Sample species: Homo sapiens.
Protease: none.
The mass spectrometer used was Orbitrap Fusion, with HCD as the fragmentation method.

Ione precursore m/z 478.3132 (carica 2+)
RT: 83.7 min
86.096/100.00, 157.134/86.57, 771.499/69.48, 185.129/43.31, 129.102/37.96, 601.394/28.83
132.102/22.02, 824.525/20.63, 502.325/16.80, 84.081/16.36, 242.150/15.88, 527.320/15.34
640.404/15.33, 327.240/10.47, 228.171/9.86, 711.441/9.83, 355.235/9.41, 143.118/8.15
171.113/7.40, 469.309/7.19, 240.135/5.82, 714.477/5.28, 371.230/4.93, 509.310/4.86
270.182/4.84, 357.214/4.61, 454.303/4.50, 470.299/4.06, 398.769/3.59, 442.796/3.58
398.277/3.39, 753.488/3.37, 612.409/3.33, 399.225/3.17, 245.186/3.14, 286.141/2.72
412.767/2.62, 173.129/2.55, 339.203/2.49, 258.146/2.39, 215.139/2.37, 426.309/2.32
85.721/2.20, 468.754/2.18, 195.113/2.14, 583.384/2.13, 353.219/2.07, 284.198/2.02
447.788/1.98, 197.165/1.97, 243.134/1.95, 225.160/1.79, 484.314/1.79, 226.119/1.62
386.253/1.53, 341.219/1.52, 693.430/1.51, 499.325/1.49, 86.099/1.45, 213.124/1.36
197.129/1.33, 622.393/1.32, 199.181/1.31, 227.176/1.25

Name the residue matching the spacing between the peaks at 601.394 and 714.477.
Subtraction gives 113.083, which matches the residue mass of leucine or isoleucine (L/I) (113.084).

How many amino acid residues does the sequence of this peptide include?
It contains 9 residues.

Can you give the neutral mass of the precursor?
The calculation (m/z − 1.00728) × 2 returns 954.612 Da.

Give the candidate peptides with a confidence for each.
  ALGLVKELL (confidence 0.99)

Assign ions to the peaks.
84.081: immonium K-NH3; 86.096: immonium L/I; 132.102: y1; 143.118: internal LG-CO; 157.134: a2; 171.113: internal LG; 185.129: b2; 215.139: internal EL-CO; 227.176: y2-H2O; 228.171: internal VK; 240.135: internal KE-H2O; 242.150: b3; 243.134: internal EL; 245.186: y2; 258.146: internal KE; 270.182: internal GLV; 284.198: internal LGL; 327.240: a4; 339.203: internal VKE-H2O; 353.219: internal KEL-H2O; 355.235: b4; 357.214: internal VKE; 371.230: internal KEL; 386.253: y7^2; 398.277: internal GLVK; 412.767: b8^2; 426.309: a5; 442.796: y8^2; 454.303: b5; 469.309: precursor-H2O^2; 470.299: internal LVKE; 484.314: y4-H2O; 502.325: y4; 583.384: y5-H2O; 601.394: y5; 693.430: b7-H2O; 711.441: b7; 714.477: y6; 753.488: y7-H2O; 771.499: y7; 824.525: b8

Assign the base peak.
For m/z 86.096, the assignment is immonium L/I: the immonium ion of leucine or isoleucine.